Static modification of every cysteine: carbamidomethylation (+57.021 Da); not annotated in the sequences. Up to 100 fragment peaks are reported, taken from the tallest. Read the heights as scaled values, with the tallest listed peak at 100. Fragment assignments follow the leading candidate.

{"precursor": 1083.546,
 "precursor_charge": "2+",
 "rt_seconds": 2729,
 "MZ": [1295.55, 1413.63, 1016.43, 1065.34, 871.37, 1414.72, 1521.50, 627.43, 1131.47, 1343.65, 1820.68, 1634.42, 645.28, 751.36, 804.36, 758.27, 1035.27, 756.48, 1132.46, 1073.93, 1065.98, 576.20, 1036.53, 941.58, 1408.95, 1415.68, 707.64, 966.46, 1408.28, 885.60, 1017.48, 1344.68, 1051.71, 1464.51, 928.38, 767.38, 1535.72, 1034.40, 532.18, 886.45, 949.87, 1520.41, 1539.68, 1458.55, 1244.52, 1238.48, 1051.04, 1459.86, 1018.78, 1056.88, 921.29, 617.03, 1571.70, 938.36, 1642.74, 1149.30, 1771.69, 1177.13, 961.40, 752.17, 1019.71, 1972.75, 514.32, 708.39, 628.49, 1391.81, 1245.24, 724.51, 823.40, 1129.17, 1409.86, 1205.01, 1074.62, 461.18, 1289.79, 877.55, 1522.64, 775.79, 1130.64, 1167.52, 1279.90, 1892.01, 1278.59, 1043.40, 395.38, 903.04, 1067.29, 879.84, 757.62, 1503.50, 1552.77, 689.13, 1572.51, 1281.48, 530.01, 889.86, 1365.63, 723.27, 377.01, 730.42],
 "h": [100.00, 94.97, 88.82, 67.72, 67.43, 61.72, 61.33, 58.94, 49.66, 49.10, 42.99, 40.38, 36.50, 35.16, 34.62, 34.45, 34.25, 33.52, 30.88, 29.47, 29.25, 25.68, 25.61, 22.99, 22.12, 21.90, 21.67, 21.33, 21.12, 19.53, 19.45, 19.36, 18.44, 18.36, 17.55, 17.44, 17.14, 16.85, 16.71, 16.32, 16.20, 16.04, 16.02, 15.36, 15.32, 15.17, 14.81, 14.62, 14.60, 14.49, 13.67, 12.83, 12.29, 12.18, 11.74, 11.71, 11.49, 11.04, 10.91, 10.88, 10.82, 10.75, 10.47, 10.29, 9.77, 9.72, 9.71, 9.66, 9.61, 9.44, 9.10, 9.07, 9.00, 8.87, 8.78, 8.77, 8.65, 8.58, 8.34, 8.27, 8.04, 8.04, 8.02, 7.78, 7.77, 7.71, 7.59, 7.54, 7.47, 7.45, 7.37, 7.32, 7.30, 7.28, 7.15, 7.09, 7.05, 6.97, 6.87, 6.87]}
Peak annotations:
m/z 461.18: y4
m/z 961.40: y9
m/z 1238.48: y11 +NY
m/z 1295.55: y12 +G
m/z 1521.50: y14 +LL
m/z 1771.69: y16 +HI
m/z 966.46: y17^2 +C
m/z 645.28: b5
m/z 758.27: b6 +L
m/z 871.37: b7 +L
m/z 928.38: b8 +G
m/z 1365.63: b11 +NYC
m/z 1464.51: b12 +V
m/z 1535.72: b13 +A
m/z 1820.68: b16 +VAD
m/z 1278.59: y12-NH3
m/z 377.01: b3-H2O
m/z 730.42: a6
m/z 532.18: y5 or b4
m/z 1634.42: b14 or y15
m/z 1074.62: parent-H2O^2
m/z 1522.64: y14 M+1
Best match: AYCHILLGNYCVAVADAKK (confidence 99%)
Elemental formula: C96H152N26O27S2
Calculated monoisotopic mass: 2165.0762 Da
Intensity explained: 27%
Cleavages seen: 12 of 18
Protein: Protein SGT1 homolog (SUGT1, Q9Y2Z0)
Measured neutral mass: 2165.077 Da
Order not fixed by the main ion series: A1-Y2, H4-I5, N9-Y10, V14-A15, A17-K19

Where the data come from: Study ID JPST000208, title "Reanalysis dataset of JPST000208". The sample was obtained from Homo sapiens. Recorded for this sample: material: cultured cells; health: colorectal cancer; mixed cell lines: SW480 (non-metastatic) and SW620 (metastatic). Digestion enzyme: trypsin. Spectrometer: LTQ Orbitrap Velos. Fragment tolerance: 0.5 m/z.